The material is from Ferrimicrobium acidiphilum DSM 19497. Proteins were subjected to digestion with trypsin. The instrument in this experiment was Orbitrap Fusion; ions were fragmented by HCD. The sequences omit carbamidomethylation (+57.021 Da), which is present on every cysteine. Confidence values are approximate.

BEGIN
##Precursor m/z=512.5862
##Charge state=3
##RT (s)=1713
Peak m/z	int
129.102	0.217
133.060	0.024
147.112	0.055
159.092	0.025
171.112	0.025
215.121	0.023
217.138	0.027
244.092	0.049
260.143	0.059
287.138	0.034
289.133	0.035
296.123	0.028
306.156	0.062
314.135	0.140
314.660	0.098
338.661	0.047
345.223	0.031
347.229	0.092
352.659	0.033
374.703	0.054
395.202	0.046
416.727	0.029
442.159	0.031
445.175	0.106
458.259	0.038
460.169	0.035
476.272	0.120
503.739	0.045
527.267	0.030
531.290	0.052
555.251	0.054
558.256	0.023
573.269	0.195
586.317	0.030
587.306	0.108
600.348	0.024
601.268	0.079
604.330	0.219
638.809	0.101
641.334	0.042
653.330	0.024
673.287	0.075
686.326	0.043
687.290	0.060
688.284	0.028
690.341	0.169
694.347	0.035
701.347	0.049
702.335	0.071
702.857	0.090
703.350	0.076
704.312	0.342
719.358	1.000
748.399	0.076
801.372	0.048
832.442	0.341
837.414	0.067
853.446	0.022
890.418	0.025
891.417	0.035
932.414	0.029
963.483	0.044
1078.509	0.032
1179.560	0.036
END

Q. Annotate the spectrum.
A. 719.358 (y6) | 704.312 (b6) | 832.442 (y7) | 604.330 (y5) | 129.102 (y1-H2O) | 573.269 (b5) | 314.135 (PTD internal) | 476.272 (y4) | 587.306 (y5-NH3) | 445.175 (PTDM internal) | 638.809 (y11^2) | 347.229 (y3) | 702.857 (y12^2) | 673.287 (PTDMLD internal) | 702.335 (y6-NH3) | 687.290 (b6-NH3) | 260.143 (b2) | 147.112 (y1) | 701.347 (y6-H2O) | 244.092 (DQ internal) | 963.483 (y8) | 458.259 (y4-H2O) | 1179.560 (y10) | 460.169 (DQES internal) | 694.347 (y12-NH3^2) | 287.138 (b5^2) | 352.659 (b6^2) | 1078.509 (y9) | 586.317 (y5-H2O) | 932.414 (b8) | 416.727 (y7^2) | 296.123 (PTD-H2O internal) | 558.256 (PTDML internal)

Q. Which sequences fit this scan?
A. MKPTDMLDQESLK
Reliability: 99%

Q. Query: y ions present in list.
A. y1, y3, y4, y5, y6, y7, y8, y9, y10, y11 and y12.

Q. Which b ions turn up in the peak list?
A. b2, b5, b6 and b8.

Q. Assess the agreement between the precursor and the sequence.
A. Compared with the calculated m/z (512.5863), the error amounts to -0.2 ppm.

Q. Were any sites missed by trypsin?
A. None were missed.